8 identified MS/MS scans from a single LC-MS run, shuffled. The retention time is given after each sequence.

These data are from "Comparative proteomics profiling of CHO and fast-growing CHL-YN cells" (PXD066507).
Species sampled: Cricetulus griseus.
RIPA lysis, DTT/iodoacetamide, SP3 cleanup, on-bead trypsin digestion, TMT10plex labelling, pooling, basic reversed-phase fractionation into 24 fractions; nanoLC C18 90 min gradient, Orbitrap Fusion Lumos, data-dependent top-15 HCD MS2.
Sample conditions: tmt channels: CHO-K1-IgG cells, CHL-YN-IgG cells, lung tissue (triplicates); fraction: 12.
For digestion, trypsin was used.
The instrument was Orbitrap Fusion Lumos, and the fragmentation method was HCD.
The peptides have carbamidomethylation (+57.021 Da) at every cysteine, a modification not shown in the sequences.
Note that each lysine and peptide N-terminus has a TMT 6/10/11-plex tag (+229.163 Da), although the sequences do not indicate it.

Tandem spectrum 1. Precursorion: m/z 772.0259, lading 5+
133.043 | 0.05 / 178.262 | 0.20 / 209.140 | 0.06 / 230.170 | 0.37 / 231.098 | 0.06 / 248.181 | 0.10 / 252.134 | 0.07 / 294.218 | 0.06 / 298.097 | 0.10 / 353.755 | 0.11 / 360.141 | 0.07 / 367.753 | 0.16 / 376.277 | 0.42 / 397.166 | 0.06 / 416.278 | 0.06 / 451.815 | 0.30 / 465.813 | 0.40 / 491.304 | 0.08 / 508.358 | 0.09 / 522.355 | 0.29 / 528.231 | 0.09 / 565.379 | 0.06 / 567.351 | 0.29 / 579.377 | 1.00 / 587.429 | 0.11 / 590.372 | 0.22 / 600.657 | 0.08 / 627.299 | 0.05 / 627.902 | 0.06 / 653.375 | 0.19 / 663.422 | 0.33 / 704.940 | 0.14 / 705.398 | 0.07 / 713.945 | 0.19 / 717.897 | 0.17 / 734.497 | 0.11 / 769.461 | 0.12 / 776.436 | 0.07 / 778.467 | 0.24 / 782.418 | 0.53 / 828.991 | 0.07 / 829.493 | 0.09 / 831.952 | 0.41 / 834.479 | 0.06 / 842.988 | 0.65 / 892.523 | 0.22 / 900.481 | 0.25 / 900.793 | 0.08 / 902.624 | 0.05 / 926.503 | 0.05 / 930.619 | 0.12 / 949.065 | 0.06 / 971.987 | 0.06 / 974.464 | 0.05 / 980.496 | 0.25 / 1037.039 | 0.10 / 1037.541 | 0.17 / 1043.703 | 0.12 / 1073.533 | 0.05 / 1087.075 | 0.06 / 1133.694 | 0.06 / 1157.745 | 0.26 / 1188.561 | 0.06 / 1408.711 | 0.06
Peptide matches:
  KFPVINPATEEVICHVEEGDKADVDK, near certain, 99%
Fragment ions:
133.043,C(cam) immonium
230.170,whole tag
231.098,internal-TE
294.218,b1++
298.097,internal-CH
360.141,internal-TEE
367.753,b2++
376.277,y1
397.166,internal-CHV
416.278,b3++
465.813,b4++
491.304,y2
522.355,b5++
528.231,internal-PATEE
567.351,y6++
579.377,b6++
587.429,b1
590.372,y3
600.657,y12+++
627.299,internal-PATEEV
627.902,b7++
653.375,y8++
663.422,b8++
704.940,b9-H2O++
705.398,y4
713.945,b9++
717.897,y9++
734.497,b2
769.461,b10-H2O++
776.436,y5
778.467,b10++
782.418,y10++
831.952,y11++
834.479,b11-NH3++
842.988,b11++
892.523,b12++
900.481,y12++
902.624,a4
930.619,b4
949.065,b13++
971.987,y13-NH3++
980.496,y13++
1037.039,y14++
1037.541,y14++ isotope
1043.703,b5
1133.694,y6
1157.745,b6
Eluted at 65.0 min

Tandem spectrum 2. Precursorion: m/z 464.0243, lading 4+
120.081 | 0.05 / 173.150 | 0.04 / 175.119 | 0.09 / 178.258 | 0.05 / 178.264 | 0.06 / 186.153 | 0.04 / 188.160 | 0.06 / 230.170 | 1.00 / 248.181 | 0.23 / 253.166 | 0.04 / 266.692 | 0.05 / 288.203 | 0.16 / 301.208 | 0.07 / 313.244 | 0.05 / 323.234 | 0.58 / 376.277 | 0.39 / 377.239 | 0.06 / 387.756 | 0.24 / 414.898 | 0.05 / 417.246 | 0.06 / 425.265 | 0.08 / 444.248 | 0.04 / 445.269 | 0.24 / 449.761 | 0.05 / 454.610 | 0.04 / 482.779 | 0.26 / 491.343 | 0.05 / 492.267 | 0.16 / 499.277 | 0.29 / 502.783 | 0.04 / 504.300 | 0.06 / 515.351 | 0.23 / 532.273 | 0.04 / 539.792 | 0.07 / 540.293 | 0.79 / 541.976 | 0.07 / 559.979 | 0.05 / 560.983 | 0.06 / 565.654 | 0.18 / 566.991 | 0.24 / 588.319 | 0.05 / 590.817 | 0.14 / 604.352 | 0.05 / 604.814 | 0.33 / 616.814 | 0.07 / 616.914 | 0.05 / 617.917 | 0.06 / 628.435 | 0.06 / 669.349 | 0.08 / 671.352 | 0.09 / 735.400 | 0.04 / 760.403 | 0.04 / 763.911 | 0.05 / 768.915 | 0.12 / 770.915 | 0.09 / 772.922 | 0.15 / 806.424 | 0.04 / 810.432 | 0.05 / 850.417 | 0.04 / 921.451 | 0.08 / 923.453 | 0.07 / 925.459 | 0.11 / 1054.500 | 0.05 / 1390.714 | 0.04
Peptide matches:
  FDKDDEIRK, near certain, 99%
Fragment ions:
120.081,F immonium
230.170,whole tag
266.692,y2++
323.234,y3++
376.277,y1
377.239,b1
387.756,y4++
425.265,b3++
445.269,y5++
454.610,y7+++
482.779,b4++
492.267,b2
502.783,y6++
515.351,y2-NH3
540.293,b5++
588.319,internal-DKD
604.814,b6++
628.435,y3-NH3
Eluted at 42.8 min

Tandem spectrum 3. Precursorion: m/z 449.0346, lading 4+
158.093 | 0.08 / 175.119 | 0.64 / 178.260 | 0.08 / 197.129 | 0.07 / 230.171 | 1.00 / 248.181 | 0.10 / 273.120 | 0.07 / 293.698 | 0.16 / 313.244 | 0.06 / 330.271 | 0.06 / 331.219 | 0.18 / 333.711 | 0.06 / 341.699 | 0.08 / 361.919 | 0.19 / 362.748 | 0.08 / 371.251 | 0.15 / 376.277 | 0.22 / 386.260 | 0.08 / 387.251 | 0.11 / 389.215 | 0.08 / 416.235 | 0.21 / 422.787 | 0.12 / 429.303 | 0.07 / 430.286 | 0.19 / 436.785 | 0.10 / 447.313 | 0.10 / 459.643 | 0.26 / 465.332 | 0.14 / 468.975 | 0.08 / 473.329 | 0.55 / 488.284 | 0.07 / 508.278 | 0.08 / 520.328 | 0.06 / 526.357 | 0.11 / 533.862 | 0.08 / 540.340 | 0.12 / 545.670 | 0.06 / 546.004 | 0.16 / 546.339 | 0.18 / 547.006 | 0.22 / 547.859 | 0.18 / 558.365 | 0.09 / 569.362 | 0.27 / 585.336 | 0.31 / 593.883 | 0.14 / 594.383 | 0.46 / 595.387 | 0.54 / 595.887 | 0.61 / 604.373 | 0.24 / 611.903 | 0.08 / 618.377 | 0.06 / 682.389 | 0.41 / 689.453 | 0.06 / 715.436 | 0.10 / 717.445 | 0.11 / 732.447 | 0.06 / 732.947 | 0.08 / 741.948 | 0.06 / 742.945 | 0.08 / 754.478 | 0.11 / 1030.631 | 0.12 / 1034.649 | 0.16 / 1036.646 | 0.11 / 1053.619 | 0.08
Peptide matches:
  TVRPAKPPVVDR, near certain, 99%
Fragment ions:
158.093,y1-NH3
175.119,y1
230.171,whole tag
273.120,y2-NH3
293.698,b3++
331.219,b1
333.711,b4-NH3++
341.699,y6++
371.251,b6+++
389.215,y3
430.286,b2
468.975,b9+++
488.284,y4
508.278,internal-PPVVD
520.328,y7++
526.357,internal-PAK
540.340,b11+++
547.859,b6-NH3++
569.362,b3-NH3
585.336,y5
595.887,b7-H2O++
604.373,y9++
682.389,y6
754.478,b5
Eluted at 32.7 min

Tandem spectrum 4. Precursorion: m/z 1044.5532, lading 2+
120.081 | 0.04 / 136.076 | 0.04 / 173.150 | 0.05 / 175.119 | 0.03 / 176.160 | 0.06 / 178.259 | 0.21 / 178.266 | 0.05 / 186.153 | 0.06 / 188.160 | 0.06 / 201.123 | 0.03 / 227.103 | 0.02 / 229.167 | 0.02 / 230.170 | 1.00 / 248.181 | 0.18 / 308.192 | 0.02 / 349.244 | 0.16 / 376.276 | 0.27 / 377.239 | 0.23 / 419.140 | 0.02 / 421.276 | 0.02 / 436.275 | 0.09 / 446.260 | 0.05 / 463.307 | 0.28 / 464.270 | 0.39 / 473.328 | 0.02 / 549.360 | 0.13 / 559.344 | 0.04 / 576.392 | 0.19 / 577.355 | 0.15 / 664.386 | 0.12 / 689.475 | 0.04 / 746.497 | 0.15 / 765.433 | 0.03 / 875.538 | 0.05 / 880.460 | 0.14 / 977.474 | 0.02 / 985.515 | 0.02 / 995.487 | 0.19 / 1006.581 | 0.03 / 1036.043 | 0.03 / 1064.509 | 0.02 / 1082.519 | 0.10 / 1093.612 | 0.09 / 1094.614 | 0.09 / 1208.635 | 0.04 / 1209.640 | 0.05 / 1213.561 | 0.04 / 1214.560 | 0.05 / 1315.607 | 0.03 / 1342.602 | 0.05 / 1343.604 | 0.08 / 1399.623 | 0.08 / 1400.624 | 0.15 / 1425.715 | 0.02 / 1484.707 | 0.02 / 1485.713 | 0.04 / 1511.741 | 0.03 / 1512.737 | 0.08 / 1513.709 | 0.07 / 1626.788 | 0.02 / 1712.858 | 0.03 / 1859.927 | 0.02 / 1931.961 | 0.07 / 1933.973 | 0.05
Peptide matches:
  FSISTDDSMEGILSK, near certain, 99%
Fragment ions:
120.081,F immonium
201.123,internal-SI
230.170,whole tag
349.244,a1
376.276,y1
377.239,b1
419.140,internal-STDD
436.275,a2
446.260,b2-H2O
463.307,y2
464.270,b2
549.360,a3
559.344,b3-H2O
576.392,y3
577.355,b3
664.386,b4
689.475,y4
746.497,y5
765.433,b5
875.538,y6
880.460,b6
977.474,b7-H2O
995.487,b7
1006.581,y7
1036.043,p-NH3++
1064.509,b8-H2O
1082.519,b8
1093.612,y8
1094.614,y8 isotope
1208.635,y9
1209.640,y9 isotope
1213.561,b9
1214.560,b9 isotope
1342.602,b10
1343.604,b10 isotope
1399.623,b11
1511.741,y12
Eluted at 69.2 min

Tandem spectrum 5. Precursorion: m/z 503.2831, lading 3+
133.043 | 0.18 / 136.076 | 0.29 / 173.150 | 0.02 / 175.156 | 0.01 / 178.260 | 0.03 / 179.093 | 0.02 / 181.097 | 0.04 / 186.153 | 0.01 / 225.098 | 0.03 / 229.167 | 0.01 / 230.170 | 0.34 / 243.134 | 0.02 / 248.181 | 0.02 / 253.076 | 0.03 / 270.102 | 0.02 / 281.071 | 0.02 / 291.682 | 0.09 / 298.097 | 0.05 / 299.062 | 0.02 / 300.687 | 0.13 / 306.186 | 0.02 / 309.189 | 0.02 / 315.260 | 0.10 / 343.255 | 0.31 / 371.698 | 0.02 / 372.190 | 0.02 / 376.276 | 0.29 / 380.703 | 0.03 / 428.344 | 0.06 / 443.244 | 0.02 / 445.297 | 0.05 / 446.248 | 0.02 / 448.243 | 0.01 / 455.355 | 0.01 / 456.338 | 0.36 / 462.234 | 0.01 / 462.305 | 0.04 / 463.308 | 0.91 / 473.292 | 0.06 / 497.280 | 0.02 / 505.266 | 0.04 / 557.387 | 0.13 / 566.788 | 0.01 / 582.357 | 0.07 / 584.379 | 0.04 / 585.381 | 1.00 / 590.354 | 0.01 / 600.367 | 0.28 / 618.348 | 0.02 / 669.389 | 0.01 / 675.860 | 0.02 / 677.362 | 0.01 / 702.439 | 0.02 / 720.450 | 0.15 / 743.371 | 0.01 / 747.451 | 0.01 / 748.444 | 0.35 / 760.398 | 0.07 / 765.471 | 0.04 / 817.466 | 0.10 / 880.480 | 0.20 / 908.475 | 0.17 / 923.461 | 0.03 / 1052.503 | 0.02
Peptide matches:
  LIEYCHSK, near certain, 99%
Fragment ions:
133.043,C(cam) immonium
136.076,Y immonium
225.098,internal-HS
230.170,whole tag
243.134,internal-IE
270.102,internal-CH-CO
291.682,y3-H2O++
298.097,internal-CH
300.687,y3++
315.260,a1
343.255,b1
371.698,y4-H2O++
372.190,y4-NH3++
376.276,y1
380.703,y4++
428.344,a2
445.297,y2-H2O
456.338,b2
462.234,y5++
463.308,y2
497.280,p-H2O+++
557.387,a3
566.788,b7++
582.357,y3-H2O
585.381,b3
600.367,y3
720.450,a4
743.371,y4-NH3
748.444,b4
760.398,y4
880.480,a5
908.475,b5
923.461,y5
1052.503,y6
Eluted at 43.4 min

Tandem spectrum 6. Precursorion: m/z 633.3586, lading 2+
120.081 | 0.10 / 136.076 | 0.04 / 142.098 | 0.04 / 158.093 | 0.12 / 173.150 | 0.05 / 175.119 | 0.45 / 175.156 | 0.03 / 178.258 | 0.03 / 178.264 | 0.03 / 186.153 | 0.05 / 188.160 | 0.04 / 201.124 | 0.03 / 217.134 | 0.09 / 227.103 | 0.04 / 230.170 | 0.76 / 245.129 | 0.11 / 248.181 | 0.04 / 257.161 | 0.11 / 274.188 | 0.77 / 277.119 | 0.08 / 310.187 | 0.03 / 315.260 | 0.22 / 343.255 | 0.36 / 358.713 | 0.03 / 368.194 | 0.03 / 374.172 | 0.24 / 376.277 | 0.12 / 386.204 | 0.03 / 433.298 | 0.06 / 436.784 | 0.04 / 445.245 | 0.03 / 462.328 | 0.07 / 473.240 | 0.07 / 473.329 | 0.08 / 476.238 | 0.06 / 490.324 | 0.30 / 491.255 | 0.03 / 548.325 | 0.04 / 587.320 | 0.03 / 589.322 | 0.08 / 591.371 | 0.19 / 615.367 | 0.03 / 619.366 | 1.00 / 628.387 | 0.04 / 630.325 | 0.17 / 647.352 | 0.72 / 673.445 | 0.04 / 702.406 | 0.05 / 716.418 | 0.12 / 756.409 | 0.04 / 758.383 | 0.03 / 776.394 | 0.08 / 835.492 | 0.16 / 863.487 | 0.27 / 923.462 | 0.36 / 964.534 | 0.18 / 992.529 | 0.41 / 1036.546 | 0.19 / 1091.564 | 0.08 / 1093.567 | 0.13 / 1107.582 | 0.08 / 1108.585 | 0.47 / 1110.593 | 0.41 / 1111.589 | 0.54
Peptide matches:
  LFEPFEVR, near certain, 99%
Fragment ions:
120.081,F immonium
158.093,y1-NH3
175.119,y1
217.134,internal-PF-CO
227.103,internal-EP
230.170,whole tag
245.129,internal-PF
257.161,y2-NH3
274.188,y2
277.119,internal-FE
315.260,a1
343.255,b1
374.172,internal-FEP
386.204,y3-NH3
462.328,a2
473.240,internal-PFEV
490.324,b2
591.371,a3
619.366,b3
630.325,y5-NH3
647.352,y5
716.418,b4
758.383,y6-H2O
776.394,y6
835.492,a5
863.487,b5
923.462,y7
964.534,a6
992.529,b6
Eluted at 68.9 min

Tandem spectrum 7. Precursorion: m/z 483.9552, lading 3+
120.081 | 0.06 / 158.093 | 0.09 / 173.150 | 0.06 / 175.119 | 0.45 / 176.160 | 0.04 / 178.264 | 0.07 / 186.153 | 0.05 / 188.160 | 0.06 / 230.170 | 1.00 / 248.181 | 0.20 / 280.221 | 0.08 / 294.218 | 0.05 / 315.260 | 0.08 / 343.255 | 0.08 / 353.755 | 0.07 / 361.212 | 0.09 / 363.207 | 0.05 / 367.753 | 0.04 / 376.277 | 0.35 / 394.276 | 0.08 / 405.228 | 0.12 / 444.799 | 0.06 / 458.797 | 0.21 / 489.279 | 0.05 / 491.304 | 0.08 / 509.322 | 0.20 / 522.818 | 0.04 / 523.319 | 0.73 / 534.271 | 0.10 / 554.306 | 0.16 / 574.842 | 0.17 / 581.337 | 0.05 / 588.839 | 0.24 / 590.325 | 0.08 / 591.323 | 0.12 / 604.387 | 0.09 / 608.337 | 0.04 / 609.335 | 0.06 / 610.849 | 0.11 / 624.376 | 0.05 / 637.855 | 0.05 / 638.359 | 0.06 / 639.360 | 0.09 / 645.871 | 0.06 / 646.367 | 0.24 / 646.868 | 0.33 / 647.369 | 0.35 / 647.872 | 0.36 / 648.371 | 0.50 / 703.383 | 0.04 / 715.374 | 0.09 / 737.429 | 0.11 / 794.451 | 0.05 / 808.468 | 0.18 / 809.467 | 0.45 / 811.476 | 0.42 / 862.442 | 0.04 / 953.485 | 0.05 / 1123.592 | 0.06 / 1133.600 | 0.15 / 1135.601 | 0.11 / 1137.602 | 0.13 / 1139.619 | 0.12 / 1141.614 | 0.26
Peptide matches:
  ISKEEMVR, near certain, 99%
Fragment ions:
158.093,y1-NH3
175.119,y1
230.170,whole tag
315.260,a1
343.255,b1
394.276,b3++
405.228,y3
458.797,b4++
523.319,b5++
534.271,y4
554.306,y7++
588.839,b6++
703.383,internal-SKEE
Eluted at 41.1 min

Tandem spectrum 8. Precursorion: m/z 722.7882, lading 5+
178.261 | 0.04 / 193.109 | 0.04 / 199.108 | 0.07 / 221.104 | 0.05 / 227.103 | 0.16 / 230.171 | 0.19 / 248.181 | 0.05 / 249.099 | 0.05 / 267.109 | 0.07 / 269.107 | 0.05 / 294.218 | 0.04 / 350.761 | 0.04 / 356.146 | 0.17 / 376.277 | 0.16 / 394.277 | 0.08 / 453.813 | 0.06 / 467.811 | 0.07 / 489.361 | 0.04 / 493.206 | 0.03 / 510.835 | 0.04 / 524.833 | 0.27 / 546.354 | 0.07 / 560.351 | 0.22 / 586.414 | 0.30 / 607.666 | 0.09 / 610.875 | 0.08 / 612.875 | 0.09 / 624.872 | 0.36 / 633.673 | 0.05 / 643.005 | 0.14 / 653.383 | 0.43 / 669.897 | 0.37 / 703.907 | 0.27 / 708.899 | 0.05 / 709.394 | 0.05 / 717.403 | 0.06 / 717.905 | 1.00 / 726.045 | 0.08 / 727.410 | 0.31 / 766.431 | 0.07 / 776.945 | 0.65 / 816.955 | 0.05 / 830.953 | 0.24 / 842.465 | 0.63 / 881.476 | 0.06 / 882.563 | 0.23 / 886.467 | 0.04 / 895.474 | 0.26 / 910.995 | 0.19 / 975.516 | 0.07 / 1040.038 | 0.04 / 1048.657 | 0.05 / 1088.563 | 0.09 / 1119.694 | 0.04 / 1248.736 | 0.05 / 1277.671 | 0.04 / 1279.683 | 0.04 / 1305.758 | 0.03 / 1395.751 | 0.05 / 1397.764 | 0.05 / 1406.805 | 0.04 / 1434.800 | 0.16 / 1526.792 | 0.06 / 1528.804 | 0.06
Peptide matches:
  KLSFNAEGEPEEHMVDNWRPAQPLK, near certain, 99%
Fragment ions:
199.108,internal-EP-CO
227.103,internal-EP
230.171,whole tag
249.099,internal-EH-H2O
267.109,internal-EH
269.107,internal-HM
294.218,b1++
350.761,b2++
356.146,internal-EPE
376.277,y1
394.277,b3++
467.811,b4++
489.361,y2
493.206,internal-PEEH
524.833,b5++
560.351,b6++
586.414,y3
607.666,y13+++
612.875,y8++
624.872,b7++
643.005,b13+++
653.383,b8++
669.897,y9++
708.899,b9-H2O++
709.394,b9-NH3++
717.905,b9++
726.045,y16+++
727.410,y10++
766.431,b10++
776.945,y11++
830.953,b11++
842.465,y12++
882.563,y6
886.467,b12-H2O++
895.474,b12++
910.995,y13++
975.516,y14++
1040.038,y15++
1048.657,b5
1088.563,y16++
1119.694,b6
1248.736,b7
1305.758,b8
1406.805,a9
1434.800,b9
Eluted at 58.0 min